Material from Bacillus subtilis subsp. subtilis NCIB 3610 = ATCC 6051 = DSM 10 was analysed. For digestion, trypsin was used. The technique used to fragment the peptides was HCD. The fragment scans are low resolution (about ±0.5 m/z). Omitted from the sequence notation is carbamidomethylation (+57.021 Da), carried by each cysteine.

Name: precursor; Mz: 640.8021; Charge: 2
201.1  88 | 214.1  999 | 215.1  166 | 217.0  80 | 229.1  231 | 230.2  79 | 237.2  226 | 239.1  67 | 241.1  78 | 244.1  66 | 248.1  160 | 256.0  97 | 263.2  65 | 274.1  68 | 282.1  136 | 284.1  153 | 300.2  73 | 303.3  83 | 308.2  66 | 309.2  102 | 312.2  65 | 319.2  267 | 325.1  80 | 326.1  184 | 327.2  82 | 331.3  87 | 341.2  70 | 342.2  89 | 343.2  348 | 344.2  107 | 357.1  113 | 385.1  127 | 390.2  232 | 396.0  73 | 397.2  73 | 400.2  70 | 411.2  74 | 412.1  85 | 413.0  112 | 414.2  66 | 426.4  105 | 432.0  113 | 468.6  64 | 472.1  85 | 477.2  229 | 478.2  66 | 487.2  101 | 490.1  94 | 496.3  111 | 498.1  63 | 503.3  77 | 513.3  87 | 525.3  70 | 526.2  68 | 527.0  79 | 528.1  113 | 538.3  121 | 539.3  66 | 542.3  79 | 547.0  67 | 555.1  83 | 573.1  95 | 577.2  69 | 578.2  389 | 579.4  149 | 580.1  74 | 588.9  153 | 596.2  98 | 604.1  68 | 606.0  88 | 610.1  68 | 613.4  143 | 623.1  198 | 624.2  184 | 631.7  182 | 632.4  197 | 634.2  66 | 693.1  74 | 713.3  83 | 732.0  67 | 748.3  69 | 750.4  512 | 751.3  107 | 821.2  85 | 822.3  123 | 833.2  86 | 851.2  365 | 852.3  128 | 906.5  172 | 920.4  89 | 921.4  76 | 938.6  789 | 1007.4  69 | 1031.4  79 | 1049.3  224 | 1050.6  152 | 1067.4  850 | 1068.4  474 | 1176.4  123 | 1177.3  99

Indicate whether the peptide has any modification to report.
No modifications to list.

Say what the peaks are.
214.1: b2
248.1: y2
319.2: y3
325.1: b3-H2O
326.1: b3-NH3
343.2: b3
390.2: y4
412.1: b4-H2O
413.0: b4-NH3
426.4: y9^2
477.2: y5
478.2: y5+i
503.3: a5
513.3: b5-H2O
578.2: y6
579.4: y6+i
631.7: precursor-H2O^2
750.4: y8
751.3: y8+i
851.2: y9
852.3: y9+i
920.4: y10-H2O
938.6: y10
1067.4: y11
1068.4: y11+i

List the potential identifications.
NVESTGDTSAATK
P(correct): 0.99
Next best: none close

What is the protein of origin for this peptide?
Large ribosomal subunit protein uL18 (rplR, P46899), residues 64 to 76.

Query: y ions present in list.
y2, y3, y4, y5, y6, y8, y9, y10 and y11.

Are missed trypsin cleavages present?
Zero.